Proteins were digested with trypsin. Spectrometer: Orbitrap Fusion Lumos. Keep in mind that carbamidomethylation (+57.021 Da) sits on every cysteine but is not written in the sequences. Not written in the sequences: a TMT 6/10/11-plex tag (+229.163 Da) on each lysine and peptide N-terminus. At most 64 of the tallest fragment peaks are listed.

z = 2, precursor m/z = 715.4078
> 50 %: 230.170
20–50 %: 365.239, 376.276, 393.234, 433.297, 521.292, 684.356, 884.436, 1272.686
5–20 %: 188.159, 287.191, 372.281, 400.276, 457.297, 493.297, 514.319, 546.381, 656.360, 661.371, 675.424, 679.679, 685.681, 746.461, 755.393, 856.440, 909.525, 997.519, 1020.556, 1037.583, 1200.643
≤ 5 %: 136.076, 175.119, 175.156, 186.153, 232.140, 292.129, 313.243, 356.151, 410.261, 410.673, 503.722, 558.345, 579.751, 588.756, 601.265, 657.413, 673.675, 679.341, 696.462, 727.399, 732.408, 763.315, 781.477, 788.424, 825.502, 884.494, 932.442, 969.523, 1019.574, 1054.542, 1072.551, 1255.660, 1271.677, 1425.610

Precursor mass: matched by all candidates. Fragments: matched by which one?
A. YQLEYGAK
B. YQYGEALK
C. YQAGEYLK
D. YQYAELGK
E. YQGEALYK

The answer is D. b and y ions that find a matching peak: 6 for A, 8 for B, 7 for C, 14 for D and 6 for E.

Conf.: 99%
Peak assignments: 376.28 y1, 433.30 y2, 546.38 y3, 675.42 y4, 746.46 y5, 909.53 y6, 1037.58 y7, 393.23 b1, 521.29 b2, 684.36 b3, 755.39 b4, 884.44 b5, 997.52 b6, 1054.54 b7, 657.41 y4-H2O, 1019.57 y7-H2O, 1020.56 y7-NH3, 365.24 a1, 493.30 a2, 656.36 a3, 727.40 a4, 856.44 a5, 969.52 a6, 292.13 int(QY), 136.08 imm(Y), 230.17 intact tag